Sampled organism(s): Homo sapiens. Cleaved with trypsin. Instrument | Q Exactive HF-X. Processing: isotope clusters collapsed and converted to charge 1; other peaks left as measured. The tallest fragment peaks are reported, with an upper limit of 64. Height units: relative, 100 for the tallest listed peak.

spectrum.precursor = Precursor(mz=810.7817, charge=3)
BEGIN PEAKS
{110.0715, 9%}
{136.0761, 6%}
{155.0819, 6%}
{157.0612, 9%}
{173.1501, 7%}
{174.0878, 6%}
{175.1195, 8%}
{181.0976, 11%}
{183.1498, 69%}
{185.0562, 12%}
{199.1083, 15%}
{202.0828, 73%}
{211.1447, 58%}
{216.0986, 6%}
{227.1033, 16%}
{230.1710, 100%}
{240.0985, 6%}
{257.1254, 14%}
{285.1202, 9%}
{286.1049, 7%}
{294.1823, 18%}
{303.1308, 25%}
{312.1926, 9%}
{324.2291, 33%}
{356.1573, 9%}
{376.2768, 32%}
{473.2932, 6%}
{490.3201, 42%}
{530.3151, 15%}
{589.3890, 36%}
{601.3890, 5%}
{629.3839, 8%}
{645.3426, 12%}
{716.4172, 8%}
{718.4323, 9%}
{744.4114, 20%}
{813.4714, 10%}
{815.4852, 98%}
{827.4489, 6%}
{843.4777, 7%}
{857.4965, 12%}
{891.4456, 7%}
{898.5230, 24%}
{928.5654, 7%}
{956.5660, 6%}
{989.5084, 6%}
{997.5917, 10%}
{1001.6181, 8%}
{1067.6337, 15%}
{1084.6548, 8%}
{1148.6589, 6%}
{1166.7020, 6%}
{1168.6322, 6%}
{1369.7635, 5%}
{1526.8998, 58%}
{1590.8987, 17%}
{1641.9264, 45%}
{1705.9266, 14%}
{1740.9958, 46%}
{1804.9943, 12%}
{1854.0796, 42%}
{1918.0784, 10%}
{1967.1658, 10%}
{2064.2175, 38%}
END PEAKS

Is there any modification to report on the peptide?
Yes. To report: a TMT 6/10/11-plex tag on K10, oxidation on M13 and a TMT 6/10/11-plex tag on K18.

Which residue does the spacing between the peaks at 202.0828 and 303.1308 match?
The difference is 101.0480, which corresponds to threonine (T), residue mass 101.0477.

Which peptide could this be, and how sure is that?
SNTPILVDGK[+229.1629]DVM[+15.9949]PEVNK[+229.1629] [high, 99%]

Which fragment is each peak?
174.0878 → a2
185.0562 → b2-17
202.0828 → b2
230.1710 → tag ion
285.1202 → b3-18
286.1049 → b3-17
294.1823 → internal TPI-18
303.1308 → b3
312.1926 → internal TPI
324.2291 → internal PIL
376.2768 → y1
473.2932 → y2-17
490.3201 → y2
530.3151 → internal DGK[+229.1629]
589.3890 → y3
629.3839 → internal VDGK[+229.1629]
645.3426 → internal DGK[+229.1629]D
718.4323 → y4
815.4852 → y5
898.5230 → y6-64
997.5917 → y7-64
1369.7635 → b11
1526.8998 → y10-64
1590.8987 → y10
1641.9264 → y11-64
1705.9266 → y11
1740.9958 → y12-64
1804.9943 → y12
1854.0796 → y13-64
1918.0784 → y13
1967.1658 → y14-64
2064.2175 → y15-64

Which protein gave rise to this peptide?
Glucose-6-phosphate isomerase (GPI, P06744), residues 107 to 124.